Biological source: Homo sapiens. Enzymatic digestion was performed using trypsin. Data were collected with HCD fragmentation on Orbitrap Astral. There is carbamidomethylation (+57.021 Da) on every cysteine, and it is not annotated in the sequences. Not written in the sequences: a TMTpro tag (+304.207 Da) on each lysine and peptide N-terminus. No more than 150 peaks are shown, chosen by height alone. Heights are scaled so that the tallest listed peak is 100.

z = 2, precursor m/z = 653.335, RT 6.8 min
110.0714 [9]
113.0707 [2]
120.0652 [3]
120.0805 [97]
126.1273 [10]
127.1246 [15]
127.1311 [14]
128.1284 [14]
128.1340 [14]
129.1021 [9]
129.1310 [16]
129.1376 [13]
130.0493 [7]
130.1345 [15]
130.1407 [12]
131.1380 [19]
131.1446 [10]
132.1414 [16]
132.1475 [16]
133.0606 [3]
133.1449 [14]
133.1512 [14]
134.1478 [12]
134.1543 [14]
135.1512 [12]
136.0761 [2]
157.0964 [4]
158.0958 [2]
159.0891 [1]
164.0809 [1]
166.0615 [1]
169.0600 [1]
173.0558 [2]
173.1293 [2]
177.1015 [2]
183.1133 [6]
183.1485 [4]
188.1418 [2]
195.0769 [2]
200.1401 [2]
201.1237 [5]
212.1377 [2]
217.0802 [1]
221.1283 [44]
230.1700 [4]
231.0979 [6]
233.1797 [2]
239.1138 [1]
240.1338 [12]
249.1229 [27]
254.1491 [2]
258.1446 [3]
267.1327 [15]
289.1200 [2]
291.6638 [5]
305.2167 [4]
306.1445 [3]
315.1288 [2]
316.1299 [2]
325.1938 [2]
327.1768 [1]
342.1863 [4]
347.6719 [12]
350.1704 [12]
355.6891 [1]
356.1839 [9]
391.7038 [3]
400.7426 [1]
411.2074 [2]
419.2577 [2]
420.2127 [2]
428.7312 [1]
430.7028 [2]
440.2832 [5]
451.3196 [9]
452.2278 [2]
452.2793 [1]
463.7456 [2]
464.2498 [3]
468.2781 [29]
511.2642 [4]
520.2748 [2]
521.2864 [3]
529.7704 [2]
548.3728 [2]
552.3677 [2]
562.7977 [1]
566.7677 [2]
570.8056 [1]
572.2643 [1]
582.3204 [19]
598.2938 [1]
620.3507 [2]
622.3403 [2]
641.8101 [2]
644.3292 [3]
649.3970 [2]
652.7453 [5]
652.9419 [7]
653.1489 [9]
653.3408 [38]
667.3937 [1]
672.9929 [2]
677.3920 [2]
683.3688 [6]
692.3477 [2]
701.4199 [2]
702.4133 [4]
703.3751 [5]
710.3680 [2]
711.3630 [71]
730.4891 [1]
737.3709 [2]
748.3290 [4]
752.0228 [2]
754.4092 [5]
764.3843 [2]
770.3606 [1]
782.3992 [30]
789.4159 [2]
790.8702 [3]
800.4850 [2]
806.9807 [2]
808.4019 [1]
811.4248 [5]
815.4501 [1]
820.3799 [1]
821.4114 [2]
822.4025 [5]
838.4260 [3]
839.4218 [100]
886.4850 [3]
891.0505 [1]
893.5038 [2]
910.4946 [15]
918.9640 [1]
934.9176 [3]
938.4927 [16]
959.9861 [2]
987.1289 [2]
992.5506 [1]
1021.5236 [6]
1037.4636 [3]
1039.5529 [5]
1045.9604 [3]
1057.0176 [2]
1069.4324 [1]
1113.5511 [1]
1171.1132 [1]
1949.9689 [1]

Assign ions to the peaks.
{"120.0652": "y1 +T", "267.1327": "y2 +F", "468.2781": "b1 +Y", "582.3204": "b2 +N", "711.3630": "b3 +E", "782.3992": "b4 +A", "839.4218": "b5 +G", "938.4927": "b6 +V", "249.1229": "y2-H2O", "350.1704": "y3-H2O", "820.3799": "y8-H2O", "764.3843": "b4-H2O", "821.4114": "b5-H2O", "822.4025": "b5-NH3", "1021.5236": "b7-H2O", "440.2832": "a1", "683.3688": "a3", "754.4092": "a4", "811.4248": "a5", "910.4946": "a6", "644.3292": "p-H2O++", "129.1021": "internal-GV-CO", "157.0964": "internal-GV", "173.1293": "internal-VT-CO", "183.1133": "internal-VT-H2O", "201.1237": "internal-VT", "240.1338": "internal-GVT-H2O", "258.1446": "internal-GVT", "315.1288": "internal-NEA", "120.0805": "imm F", "136.0761": "imm Y", "305.2167": "cleaved tag", "126.1273": "tag reporter", "127.1246": "tag reporter", "127.1311": "tag reporter", "128.1284": "tag reporter", "128.1340": "tag reporter", "129.1310": "tag reporter", "129.1376": "tag reporter", "130.1345": "tag reporter", "130.1407": "tag reporter", "131.1380": "tag reporter", "131.1446": "tag reporter", "132.1414": "tag reporter", "132.1475": "tag reporter", "133.1449": "tag reporter", "133.1512": "tag reporter", "134.1478": "tag reporter", "134.1543": "tag reporter", "135.1512": "tag reporter"}

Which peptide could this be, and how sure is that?
YNEAGVTFT, 99%